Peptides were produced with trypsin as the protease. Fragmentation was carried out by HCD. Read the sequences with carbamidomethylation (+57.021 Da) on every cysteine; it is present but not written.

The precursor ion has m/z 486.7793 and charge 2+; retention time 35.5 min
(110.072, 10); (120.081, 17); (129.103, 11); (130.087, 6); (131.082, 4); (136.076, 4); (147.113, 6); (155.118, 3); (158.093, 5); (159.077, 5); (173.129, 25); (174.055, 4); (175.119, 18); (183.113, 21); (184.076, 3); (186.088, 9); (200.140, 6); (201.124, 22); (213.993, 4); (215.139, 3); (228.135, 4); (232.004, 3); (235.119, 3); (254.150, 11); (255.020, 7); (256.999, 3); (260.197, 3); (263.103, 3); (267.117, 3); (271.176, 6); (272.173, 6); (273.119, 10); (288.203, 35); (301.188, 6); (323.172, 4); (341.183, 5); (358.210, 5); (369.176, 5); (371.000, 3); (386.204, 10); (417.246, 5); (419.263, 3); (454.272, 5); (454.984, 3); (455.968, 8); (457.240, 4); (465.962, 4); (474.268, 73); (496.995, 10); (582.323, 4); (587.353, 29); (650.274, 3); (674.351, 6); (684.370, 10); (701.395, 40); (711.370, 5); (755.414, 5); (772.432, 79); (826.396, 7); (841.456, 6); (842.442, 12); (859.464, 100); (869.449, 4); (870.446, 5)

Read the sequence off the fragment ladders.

The precursor appears at m/z 486.7793 with charge 2+; its neutral mass is 971.544 Da.

From the C-terminus, the y series, with water plus one proton (19.018) as its origin:
y1 175.119: +156.101 = R
y2 288.203: +113.084 = L/I
y3 417.246: +129.043 = E
y4 474.268: +57.022 = G
y5 587.353: +113.085 = L/I
y6 701.395: +114.042 = N
y7 772.432: +71.037 = A
y8 859.464: +87.032 = S
What remains between the final y ion and the whole peptide (MH+)? 113.09 = L/I

b series, read from the N-terminus, beginning at a proton (1.007):
b2 201.124: +200.117 = a gap, perhaps L/I + S, or T + V
b4 386.204: +185.080 = a gap, perhaps A + N, or G + Q

So the match is ISANIGELR, and its mass works out to 971.540 Da. The masses do not tell L from I, so that choice is not read from the ladders.

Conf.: very strong, 99%
Identified fragments: 131.082: internal-SA-CO; 158.093: y1-NH3; 159.077: internal-SA; 173.129: a2; 175.119: y1; 183.113: b2-H2O; 186.088: internal-AN; 200.140: internal-NI-CO; 201.124: b2; 228.135: internal-NI; 254.150: b3-H2O; 271.176: y2-NH3; 273.119: internal-SAN; 288.203: y2; 358.210: a4; 369.176: b4-NH3; 386.204: b4; 417.246: y3; 457.240: y4-NH3; 474.268: y4; 587.353: y5; 684.370: y6-NH3; 701.395: y6; 772.432: y7; 841.456: y8-H2O; 842.442: y8-NH3; 859.464: y8